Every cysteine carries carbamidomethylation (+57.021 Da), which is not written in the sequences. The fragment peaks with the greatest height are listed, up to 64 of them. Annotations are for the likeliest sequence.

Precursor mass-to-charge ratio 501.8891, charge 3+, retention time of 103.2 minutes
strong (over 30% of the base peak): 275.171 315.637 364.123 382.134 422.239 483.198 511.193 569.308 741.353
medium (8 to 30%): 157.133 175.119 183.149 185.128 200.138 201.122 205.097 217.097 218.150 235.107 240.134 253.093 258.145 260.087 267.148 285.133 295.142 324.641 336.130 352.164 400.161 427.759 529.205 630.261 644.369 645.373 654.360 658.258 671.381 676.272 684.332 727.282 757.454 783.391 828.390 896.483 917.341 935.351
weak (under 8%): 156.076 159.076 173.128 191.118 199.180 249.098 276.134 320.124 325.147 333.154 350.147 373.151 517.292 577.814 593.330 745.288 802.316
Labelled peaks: 218.150: y2, 275.171: y3, 422.239: y4, 569.308: y5, 684.332: y6, 741.353: y7, 828.390: y8, 382.134: b3, 529.205: b4, 676.272: b5, 935.351: b8, 200.138: y2-H2O, 201.122: y2-NH3, 258.145: y3-NH3, 364.123: b3-H2O, 511.193: b4-H2O, 658.258: b5-H2O, 745.288: b6-H2O, 373.151: b6-H2O++, 802.316: b7-H2O, 917.341: b8-H2O, 205.097: FG internal, 217.097: FS-H2O internal, 235.107: FS internal, 253.093: DH internal, 260.087: SGD internal, 267.148: FF-CO internal, 276.134: FGA internal, 285.133: HF internal, 295.142: FF internal, 320.124: GDF internal, 352.164: FFG internal, 400.161: DHF internal
Matches:
  EDHFFSGDFFGAK - 99%
Chemical formula: C71H90N16O21
Mass error: -0.8 ppm
Explained intensity: 68%
Source protein: Lipid/polyisoprenoid-binding YceI-like domain-containing protein (SPO2279, Q5LR52)
Location: 87-99
Residues the ladder does not order: E1-H3, A12-K13

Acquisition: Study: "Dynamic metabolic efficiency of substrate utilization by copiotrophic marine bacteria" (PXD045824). Species in the dataset: Alteromonas macleodii and Ruegeria pomeroyi DSS-3. The sample: strain: DSS-3; material: cells; medium: acetate. Proteins were cut into peptides with trypsin. Which instrument? Orbitrap Fusion.